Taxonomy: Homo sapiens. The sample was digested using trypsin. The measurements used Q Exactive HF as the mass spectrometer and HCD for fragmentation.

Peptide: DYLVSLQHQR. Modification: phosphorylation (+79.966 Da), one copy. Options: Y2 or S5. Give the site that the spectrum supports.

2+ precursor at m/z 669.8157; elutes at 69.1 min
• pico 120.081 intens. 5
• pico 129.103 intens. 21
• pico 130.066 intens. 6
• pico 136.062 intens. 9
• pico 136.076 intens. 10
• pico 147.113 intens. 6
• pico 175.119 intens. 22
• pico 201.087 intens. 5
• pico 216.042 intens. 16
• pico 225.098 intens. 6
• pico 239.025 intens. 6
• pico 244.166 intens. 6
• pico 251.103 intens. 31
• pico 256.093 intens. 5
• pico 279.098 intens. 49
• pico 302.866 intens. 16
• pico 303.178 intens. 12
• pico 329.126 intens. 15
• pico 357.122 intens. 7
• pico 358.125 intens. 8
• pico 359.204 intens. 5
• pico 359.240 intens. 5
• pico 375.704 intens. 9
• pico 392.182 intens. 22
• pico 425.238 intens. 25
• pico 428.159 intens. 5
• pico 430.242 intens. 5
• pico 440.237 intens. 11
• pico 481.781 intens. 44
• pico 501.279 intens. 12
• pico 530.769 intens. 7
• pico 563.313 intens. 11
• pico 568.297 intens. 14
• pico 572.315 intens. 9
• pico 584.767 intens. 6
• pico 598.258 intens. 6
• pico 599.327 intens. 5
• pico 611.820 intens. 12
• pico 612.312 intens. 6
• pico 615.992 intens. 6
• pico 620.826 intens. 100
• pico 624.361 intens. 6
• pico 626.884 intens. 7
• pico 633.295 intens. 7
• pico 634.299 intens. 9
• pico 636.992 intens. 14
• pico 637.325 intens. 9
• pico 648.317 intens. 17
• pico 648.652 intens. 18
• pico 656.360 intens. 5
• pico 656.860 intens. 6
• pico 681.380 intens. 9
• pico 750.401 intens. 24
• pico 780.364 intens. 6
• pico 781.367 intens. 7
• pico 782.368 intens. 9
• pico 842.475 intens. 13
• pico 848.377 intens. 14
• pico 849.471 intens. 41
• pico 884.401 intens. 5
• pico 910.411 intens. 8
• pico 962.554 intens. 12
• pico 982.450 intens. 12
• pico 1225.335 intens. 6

The ion evidence from b2 at 279.098, b3 at 392.182 and y6 at 848.377 matches a modified S5 and not a modification on Y2. The modification sits at S5, so the peptide is DYLVS(ph)LQHQR.

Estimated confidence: near certain
Interpreted peaks:
175.119: y1
303.178: y2
440.237: y3
568.297: y4
681.380: y5
848.377: y6
530.769: y8++
279.098: b2
392.182: b3
750.401: y6-H3PO4
375.704: y6-H3PO4++
849.471: y7-H3PO4
425.238: y7-H3PO4++
962.554: y8-H3PO4
481.781: y8-H3PO4++
563.313: y9-H3PO4++
251.103: a2
620.826: prec-H3PO4++
136.076: Y immonium